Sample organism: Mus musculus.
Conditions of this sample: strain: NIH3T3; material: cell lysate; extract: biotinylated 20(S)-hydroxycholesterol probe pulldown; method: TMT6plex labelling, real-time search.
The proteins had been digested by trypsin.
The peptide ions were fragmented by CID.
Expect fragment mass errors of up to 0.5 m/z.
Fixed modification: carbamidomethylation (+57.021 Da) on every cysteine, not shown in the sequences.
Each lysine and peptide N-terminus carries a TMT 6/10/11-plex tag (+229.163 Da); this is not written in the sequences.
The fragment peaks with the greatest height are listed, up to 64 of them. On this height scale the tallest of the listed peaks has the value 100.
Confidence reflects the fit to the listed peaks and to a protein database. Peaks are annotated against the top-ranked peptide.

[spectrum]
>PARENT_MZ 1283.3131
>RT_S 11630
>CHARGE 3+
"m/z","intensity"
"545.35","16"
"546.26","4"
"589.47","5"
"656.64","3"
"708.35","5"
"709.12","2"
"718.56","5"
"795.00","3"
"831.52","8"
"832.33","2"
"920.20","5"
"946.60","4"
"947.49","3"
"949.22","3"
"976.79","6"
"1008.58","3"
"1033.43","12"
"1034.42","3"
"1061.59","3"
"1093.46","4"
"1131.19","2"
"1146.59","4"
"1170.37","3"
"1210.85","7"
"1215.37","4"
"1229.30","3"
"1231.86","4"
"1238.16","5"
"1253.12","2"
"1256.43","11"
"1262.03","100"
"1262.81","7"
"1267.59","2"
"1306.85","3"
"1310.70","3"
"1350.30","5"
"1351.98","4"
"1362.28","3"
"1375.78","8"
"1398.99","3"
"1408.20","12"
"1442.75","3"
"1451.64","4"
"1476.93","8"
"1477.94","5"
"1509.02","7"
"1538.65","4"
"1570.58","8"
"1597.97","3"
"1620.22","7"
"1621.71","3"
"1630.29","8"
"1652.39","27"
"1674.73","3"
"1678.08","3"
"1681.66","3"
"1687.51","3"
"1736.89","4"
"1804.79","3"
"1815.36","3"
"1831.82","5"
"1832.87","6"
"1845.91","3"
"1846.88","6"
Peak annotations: none
Candidate peptides: unidentified